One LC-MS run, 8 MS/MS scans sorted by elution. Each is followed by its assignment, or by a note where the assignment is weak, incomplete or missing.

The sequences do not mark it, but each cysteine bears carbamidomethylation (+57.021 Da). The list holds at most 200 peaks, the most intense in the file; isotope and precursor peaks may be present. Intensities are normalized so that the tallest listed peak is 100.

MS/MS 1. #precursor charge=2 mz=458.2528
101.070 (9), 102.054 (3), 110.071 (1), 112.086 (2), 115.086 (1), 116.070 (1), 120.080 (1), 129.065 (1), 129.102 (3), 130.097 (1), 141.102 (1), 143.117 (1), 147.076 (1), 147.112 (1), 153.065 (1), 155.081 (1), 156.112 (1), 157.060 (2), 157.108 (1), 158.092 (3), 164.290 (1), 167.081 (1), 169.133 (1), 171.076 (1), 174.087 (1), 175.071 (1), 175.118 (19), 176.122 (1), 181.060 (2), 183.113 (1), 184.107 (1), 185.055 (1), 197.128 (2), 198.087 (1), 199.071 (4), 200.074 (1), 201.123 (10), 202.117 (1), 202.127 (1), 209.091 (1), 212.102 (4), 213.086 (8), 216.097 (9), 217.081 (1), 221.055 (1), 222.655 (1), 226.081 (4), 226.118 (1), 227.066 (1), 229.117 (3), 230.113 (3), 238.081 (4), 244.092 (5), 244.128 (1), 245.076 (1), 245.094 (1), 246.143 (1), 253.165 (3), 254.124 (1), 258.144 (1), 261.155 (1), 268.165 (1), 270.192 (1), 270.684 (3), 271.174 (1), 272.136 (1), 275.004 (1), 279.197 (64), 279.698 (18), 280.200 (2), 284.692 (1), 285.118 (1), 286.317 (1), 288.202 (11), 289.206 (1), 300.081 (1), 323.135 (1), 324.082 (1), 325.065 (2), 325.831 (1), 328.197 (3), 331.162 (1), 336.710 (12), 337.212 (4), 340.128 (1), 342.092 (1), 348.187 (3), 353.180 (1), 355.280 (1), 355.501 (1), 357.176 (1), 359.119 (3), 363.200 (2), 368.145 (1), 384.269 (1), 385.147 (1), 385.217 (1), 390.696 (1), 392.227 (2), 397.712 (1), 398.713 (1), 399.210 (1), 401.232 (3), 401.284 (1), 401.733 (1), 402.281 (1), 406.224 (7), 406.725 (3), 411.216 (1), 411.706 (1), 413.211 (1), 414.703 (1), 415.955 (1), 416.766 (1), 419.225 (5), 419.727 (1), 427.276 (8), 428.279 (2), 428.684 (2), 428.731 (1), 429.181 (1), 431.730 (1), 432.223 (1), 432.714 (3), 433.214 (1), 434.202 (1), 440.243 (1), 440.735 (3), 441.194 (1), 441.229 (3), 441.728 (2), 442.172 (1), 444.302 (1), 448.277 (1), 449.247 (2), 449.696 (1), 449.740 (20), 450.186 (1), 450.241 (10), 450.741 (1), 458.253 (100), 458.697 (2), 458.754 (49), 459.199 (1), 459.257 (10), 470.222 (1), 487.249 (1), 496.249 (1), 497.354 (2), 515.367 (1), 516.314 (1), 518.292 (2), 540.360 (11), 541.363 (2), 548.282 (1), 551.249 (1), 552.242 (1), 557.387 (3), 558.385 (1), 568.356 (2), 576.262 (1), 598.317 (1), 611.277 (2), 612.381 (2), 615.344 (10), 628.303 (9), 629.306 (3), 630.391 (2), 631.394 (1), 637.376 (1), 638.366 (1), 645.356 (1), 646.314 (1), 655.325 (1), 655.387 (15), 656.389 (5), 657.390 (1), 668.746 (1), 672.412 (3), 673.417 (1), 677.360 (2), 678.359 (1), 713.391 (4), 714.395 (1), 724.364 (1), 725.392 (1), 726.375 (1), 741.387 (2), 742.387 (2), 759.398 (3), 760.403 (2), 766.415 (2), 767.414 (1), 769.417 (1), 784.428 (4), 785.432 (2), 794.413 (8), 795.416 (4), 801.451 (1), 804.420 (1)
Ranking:
1. NEDLRIR (secure, 99%)
Monoisotopic mass: 914.4934 Da; Error: -2.5 ppm; Cleavage: one end was not made by the enzyme
Labelled peaks: p^2 = 458.253 | y4^2 = 279.197 | p^2+i = 458.754 | p-NH3^2 = 449.740 | y1 = 175.118 | y4^2+i = 279.698 | y5-NH3 = 655.387 | y5^2 = 336.710 | y4-NH3 = 540.360 | y2 = 288.202 | p^2+2i = 459.257 | p-NH3^2+i = 450.241 | int(DL-CO) = 201.123 | a2 = 216.097 | b5 = 628.303 | y3-NH3 = 427.276 | y5-NH3+i = 656.389 | b2 = 244.092 | a6 = 713.391 | y6-NH3 = 784.428 | b2-H2O = 226.081 | y5^2+i = 337.212 | y5 = 672.412 | y4 = 557.387 | imm(E) = 102.054 | y6^2 = 401.232 | int(DL) = 229.117 | b3 = 359.119 | y1-NH3 = 158.092 | y5-NH3^2 = 328.197 | y4-NH3^2 = 270.684 | b5+i = 629.306 | y6-NH3+i = 785.432 | y4-NH3+i = 541.363 | b6 = 741.387 | imm(R-NH3) = 112.086 | y6-H2O^2 = 392.227 | p-H2O^2 = 449.247 | b5-NH3 = 611.277 | y3-NH3+i = 428.279 | y4^2+2i = 280.200 | b6+i = 742.387 | a6+i = 714.395 | y2-H2O = 270.192 | int(DLR) = 385.217 | y6^2+i = 401.733 | b2-NH3 = 227.066 | p-NH3^2+2i = 450.741 | b6-NH3 = 724.364 | y2+i = 289.206 | y5+i = 673.417 | y2-NH3 = 271.174 | b2+i = 245.094 | b3-NH3 = 342.092 | y1+i = 176.122 | y3 = 444.302 | int(ED-CO) = 217.081 | y5-NH3+2i = 657.390 | y1-H2O = 157.108 | y4+i = 558.385 | y6 = 801.451 | int(ED) = 245.076 | int(DL-CO)+i = 202.127

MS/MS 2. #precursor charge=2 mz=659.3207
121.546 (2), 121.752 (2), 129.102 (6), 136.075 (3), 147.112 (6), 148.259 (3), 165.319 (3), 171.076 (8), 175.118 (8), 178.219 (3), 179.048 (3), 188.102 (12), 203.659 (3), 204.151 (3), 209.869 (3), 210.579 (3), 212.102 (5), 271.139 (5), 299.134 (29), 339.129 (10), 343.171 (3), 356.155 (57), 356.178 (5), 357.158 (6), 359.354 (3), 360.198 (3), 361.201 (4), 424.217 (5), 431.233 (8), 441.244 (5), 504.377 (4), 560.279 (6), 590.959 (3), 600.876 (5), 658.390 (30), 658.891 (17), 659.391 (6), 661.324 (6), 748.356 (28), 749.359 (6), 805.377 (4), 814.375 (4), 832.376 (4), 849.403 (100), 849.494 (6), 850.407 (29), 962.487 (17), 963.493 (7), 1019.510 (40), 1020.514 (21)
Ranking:
1. [Delta:H(2)C(2)]-SGQGITSTEAANR (probable, 85%)
Monoisotopic mass: 1316.6321 Da; Error: -4.0 ppm
Labelled peaks: y8 = 849.403 | b4 = 356.155 | y10 = 1019.510 | y8+i = 850.407 | b3 = 299.134 | y7 = 748.356 | y10+i = 1020.514 | y9 = 962.487 | b4-NH3 = 339.129 | b2 = 171.076 | y4 = 431.233 | y1 = 175.118 | y9+i = 963.493 | y7+i = 749.359 | y5 = 560.279 | b4+i = 357.158 | y6 = 661.324 | a3 = 271.139 | y8-NH3 = 832.376 | y3 = 360.198 | y3-NH3 = 343.171

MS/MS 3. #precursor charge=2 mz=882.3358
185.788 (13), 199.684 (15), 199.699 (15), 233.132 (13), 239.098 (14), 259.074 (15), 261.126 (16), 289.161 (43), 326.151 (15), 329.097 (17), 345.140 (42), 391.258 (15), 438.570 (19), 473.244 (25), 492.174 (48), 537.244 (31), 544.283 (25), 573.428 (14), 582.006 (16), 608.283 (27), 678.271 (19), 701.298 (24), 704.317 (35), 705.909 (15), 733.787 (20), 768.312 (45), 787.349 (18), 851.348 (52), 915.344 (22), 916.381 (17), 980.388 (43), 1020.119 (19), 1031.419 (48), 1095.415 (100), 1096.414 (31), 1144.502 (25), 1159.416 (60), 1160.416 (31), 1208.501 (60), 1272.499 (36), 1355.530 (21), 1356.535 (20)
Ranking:
1. TDQM[Oxidation]LDEM[Dioxidation]CATMGGR (outside chance, 35%)
2. TDQM[Oxidation]LDEMCATM[Dioxidation]GGR (outside chance, 5%)
Positional isomers that this scan does not fully resolve.
Labelled peaks (top candidate): y10 = 1159.416 | b4 = 492.174 | y3 = 289.161 | b3 = 345.140 | y11 = 1272.499 | y10+i = 1160.416 | y8 = 915.344 | y12-CH4SO = 1355.530 | y12-CH4SO+i = 1356.535

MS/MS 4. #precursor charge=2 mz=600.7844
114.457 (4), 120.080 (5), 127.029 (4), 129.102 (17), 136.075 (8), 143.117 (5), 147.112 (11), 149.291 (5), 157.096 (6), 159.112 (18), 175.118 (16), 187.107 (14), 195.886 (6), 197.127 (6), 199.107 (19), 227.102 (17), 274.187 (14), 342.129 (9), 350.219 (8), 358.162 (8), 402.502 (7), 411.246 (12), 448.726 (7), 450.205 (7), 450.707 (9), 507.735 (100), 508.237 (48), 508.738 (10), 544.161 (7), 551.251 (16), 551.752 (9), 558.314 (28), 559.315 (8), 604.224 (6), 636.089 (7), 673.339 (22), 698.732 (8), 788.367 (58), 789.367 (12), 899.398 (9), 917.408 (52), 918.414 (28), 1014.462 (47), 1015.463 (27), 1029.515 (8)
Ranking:
1. VSPEDDFHVR (secure, 99%)
Monoisotopic mass: 1199.5571 Da; Error: -2.4 ppm; Cleavage: one end was not made by the enzyme
Labelled peaks: y8^2 = 507.735 | y6 = 788.367 | y7 = 917.408 | y8^2+i = 508.237 | y8 = 1014.462 | y4 = 558.314 | y7+i = 918.414 | y8+i = 1015.463 | y5 = 673.339 | int(PE-CO) = 199.107 | a2 = 159.112 | int(PE) = 227.102 | y9^2 = 551.251 | y1 = 175.118 | b2 = 187.107 | y2 = 274.187 | y3 = 411.246 | y6+i = 789.367 | y8^2+2i = 508.738 | y7-H2O = 899.398 | y9^2+i = 551.752 | int(PED) = 342.129 | y4+i = 559.315 | y7-H2O^2 = 450.205 | int(PEDDF) = 604.224 | imm(F) = 120.080

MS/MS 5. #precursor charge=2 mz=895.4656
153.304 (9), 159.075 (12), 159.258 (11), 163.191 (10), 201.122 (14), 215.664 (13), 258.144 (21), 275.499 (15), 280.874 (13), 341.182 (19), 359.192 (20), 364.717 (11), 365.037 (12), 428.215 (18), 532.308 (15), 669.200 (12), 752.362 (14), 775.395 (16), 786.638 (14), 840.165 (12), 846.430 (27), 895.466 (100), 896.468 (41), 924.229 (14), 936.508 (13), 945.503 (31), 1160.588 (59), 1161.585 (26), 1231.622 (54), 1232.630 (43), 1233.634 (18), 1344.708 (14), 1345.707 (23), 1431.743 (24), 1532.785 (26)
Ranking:
1. SAVTSLASQVAN[Deamidated]QQKEK (uncertain, 55%)
2. SAVTSLASQVANQ[Deamidated]QKEK (outside chance, 35%)
Positional isomers that this scan does not fully resolve.
Labelled peaks (top candidate): p^2 = 895.466 | y10 = 1160.588 | y11 = 1231.622 | y11+i = 1232.630 | y8 = 945.503 | y7 = 846.430 | y10+i = 1161.585 | y14 = 1532.785 | y13 = 1431.743 | y12+i = 1345.707 | b3 = 258.144 | b4 = 359.192 | b4-H2O = 341.182 | b5-H2O = 428.215 | y11+2i = 1233.634 | y6 = 775.395 | y4 = 532.308 | y12 = 1344.708 | int(VT) = 201.122 | b2 = 159.075

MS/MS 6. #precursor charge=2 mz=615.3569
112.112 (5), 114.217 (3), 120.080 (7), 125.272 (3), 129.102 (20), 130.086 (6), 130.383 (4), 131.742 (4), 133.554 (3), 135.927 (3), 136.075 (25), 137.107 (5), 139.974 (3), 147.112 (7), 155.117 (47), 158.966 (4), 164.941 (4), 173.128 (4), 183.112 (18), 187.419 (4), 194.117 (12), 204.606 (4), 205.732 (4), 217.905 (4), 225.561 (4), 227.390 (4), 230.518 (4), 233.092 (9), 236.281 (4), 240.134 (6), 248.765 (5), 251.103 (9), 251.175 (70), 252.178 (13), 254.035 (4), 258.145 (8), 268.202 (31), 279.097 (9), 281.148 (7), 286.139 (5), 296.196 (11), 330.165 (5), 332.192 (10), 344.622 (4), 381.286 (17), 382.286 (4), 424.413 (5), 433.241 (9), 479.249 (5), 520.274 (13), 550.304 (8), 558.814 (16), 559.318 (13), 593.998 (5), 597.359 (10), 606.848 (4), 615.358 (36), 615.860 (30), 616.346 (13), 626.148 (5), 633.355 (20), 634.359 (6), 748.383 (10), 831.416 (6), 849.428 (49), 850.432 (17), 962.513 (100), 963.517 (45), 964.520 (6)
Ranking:
1. [Delta:H(2)C(2)]-IKITDLSTGQK (uncertain, 50%)
Labelled peaks: y9 = 962.513 | b2-NH3 = 251.175 | y8 = 849.428 | y9+i = 963.517 | p^2 = 615.358 | b2 = 268.202 | p^2+i = 615.860 | y6 = 633.355 | y1-H2O = 129.102 | y8+i = 850.432 | b3 = 381.286 | y5 = 520.274 | b2-NH3+i = 252.178 | y3 = 332.192 | b5 = 597.359 | y7 = 748.383 | y4 = 433.241 | y2-NH3 = 258.145 | y1 = 147.112 | y9+2i = 964.520 | y8-H2O = 831.416 | y1-NH3 = 130.086 | y6+i = 634.359 | a1 = 112.112 | int(ITD) = 330.165 | p-NH3^2 = 606.848 | b3+i = 382.286

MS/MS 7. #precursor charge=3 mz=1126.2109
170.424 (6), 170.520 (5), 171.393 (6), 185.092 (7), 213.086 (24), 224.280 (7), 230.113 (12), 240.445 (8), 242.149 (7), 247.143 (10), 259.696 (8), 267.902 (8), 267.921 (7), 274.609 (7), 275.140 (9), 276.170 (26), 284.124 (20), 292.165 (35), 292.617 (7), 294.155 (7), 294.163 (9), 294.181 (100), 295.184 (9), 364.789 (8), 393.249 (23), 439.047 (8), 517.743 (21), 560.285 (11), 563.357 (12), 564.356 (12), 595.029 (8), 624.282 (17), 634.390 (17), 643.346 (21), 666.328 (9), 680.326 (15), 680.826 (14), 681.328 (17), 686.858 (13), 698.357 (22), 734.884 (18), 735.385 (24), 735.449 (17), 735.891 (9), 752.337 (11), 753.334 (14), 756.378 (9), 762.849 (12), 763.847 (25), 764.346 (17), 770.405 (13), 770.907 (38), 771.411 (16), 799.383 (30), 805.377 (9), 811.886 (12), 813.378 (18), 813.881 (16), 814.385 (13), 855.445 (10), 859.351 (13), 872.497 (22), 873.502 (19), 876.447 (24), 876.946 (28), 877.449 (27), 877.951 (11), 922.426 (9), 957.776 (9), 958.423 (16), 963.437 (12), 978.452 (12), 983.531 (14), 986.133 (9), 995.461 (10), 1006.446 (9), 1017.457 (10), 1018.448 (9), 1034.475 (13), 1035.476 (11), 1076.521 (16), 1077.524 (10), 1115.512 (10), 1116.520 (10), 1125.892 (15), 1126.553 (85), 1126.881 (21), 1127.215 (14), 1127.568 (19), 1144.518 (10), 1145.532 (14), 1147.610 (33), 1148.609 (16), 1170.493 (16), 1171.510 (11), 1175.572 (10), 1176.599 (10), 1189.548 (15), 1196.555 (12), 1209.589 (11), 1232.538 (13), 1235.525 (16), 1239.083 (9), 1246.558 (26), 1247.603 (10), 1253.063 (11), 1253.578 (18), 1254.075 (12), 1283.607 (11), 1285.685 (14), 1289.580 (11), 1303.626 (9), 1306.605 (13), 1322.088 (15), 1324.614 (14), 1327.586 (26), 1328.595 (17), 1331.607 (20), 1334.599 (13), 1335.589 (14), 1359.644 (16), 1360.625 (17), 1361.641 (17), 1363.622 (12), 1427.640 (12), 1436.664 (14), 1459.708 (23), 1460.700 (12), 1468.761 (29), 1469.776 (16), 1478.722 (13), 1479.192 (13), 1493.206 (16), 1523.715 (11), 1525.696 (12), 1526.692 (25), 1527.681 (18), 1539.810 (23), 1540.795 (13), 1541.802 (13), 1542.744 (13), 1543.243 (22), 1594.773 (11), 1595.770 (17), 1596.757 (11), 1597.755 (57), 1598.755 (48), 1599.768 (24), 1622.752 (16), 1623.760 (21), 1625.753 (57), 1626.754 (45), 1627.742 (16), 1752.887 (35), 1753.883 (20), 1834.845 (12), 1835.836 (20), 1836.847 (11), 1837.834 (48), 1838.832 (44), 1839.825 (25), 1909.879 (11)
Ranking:
1. YKW[Trp->Kynurenin]SVSGDREDAAGVPDAPSHFQHTAGLVFK (outside chance, 35%)
Labelled peaks: y2 = 294.181 | b15 = 1625.753 | a15 = 1597.755 | b17 = 1837.834 | a15+i = 1598.755 | b15+i = 1626.754 | b17+i = 1838.832 | b2 = 292.165 | y10 = 1147.610 | y13 = 1468.761 | y16^2+i = 876.946 | y16^2+2i = 877.449 | b11 = 1327.586 | y2-H2O = 276.170 | b14 = 1526.692 | b14^2 = 763.847 | b17+2i = 1839.825 | a15+2i = 1599.768 | y13^2+i = 735.385 | y16^2 = 876.447 | y3 = 393.249 | y14 = 1539.810 | y8 = 872.497 | int(PDA) = 284.124 | y8+i = 873.502 | y13^2 = 734.884 | b15^2 = 813.378 | b14^2+i = 764.346 | b11+i = 1328.595 | y7 = 735.449 | y6 = 634.390 | y10+i = 1148.609 | b15^2+i = 813.881 | y13+i = 1469.776 | y9-NH3 = 983.531 | y14^2 = 770.405 | b15^2+2i = 814.385 | b25-NH3^2 = 1363.622 | int(TAG) = 230.113 | y5 = 563.357 | b27-NH3^2 = 1427.640 | y16^2+3i = 877.951 | b23^2 = 1253.063 | b21^2 = 1115.512 | y13^2+2i = 735.891 | y2+i = 295.184 | b2-NH3 = 275.140 | int(AGL) = 242.149

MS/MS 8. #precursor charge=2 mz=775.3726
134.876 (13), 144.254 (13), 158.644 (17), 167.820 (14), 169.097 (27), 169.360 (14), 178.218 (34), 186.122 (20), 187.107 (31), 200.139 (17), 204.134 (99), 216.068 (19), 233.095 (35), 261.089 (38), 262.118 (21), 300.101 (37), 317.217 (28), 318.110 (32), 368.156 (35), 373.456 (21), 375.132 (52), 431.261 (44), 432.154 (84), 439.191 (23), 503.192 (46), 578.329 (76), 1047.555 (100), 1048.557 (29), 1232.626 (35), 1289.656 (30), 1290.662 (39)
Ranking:
1. [Acetyl]-MSGGGAGGGGQIFNIGK (probable, 90%)
Monoisotopic mass: 1548.7355 Da; Error: -3.1 ppm
Labelled peaks: y11 = 1047.555 | y2 = 204.134 | b5 = 432.154 | y5 = 578.329 | b4 = 375.132 | b6 = 503.192 | y4 = 431.261 | y15+i = 1290.662 | b2 = 261.089 | b3-H2O = 300.101 | a2 = 233.095 | y14 = 1232.626 | b3 = 318.110 | y2-NH3 = 187.107 | y15 = 1289.656 | y11+i = 1048.557 | y3 = 317.217 | int(FN) = 262.118 | y2-H2O = 186.122

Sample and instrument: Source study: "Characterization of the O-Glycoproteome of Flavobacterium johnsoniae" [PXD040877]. organism=Flavobacterium johnsoniae UW101. Sample details: strain: UW101; extract: SDS-PAGE gel bands, trypsin digest. The digesting enzyme was trypsin. These spectra were measured on Orbitrap Fusion Lumos.